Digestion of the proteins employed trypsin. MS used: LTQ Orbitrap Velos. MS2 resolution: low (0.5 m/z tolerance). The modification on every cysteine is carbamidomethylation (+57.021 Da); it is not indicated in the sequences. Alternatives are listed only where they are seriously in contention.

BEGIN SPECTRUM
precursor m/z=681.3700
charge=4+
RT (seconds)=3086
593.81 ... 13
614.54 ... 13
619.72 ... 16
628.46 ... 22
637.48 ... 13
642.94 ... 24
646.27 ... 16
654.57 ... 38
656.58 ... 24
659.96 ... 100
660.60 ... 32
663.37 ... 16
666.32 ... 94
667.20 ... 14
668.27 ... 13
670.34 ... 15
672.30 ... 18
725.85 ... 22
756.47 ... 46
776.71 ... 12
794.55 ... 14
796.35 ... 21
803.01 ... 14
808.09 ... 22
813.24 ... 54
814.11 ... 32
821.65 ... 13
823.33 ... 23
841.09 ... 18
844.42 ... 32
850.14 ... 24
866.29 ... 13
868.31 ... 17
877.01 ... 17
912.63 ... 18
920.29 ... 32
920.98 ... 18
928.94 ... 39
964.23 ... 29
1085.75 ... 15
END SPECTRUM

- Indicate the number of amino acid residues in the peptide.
  23 residues.

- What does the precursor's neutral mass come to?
  2721.451 Da, which is the difference m/z − 1.00728 multiplied by 4.

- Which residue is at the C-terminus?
  The residue is arginine (R).

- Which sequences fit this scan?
  1. RIPWTAASSQLKEHFAQFGHVRR (confidence 0.99)

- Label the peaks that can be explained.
  756.47 y12²⁺; 813.24 y13²⁺; 920.98 y15²⁺; 964.23 y16²⁺; 1085.75 y19²⁺; 654.57 b5; 912.63 b16²⁺; 868.31 b15-H2O²⁺ or y14-H2O²⁺; 877.01 y14²⁺ or b15²⁺